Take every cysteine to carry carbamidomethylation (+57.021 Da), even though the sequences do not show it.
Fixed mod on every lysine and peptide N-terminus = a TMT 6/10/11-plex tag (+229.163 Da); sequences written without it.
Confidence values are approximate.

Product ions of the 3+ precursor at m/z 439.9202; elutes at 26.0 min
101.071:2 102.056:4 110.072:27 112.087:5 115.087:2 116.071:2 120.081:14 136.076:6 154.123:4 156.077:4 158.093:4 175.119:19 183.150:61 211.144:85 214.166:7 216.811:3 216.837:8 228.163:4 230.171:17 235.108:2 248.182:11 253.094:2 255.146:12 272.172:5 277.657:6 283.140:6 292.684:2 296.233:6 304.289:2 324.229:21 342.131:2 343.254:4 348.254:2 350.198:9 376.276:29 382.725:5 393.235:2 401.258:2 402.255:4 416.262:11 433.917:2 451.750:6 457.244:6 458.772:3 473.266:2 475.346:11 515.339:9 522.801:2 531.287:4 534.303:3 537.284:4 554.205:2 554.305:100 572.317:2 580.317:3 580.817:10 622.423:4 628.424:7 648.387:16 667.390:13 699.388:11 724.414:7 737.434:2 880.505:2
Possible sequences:
1) TALIHDGLAR and a sodium ion in place of a proton (+21.982 Da), position not fixed by the fragments (prob. 15%)
2) TAIIHDGLAR and a sodium ion in place of a proton (+21.982 Da), position not fixed by the fragments (prob. 15%)
The sequence fits with Ile and with Leu.
Neutral mass: 1316.739 Da
Assignments for the leading candidate:
  110.072 imm H
  112.087 imm R-NH3
  158.093 y_1-NH3+
  175.119 y_1+
  230.171 tag ion
  402.255 b_2+
  416.262 y_4+
  433.917 parent-H2O+++
  451.750 b_6++
  515.339 b_3+
  572.317 b_9++
  628.424 b_4+

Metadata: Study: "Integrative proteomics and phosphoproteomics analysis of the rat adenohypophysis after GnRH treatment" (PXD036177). The sample comes from Rattus norvegicus. Experimental condition: material: adenohypophysis; multiplexed conditions: negative control and GnRH (gonadorelin) treated. The enzyme used for digestion was trypsin. MS2 spectra: HCD, acquired on Q Exactive HF.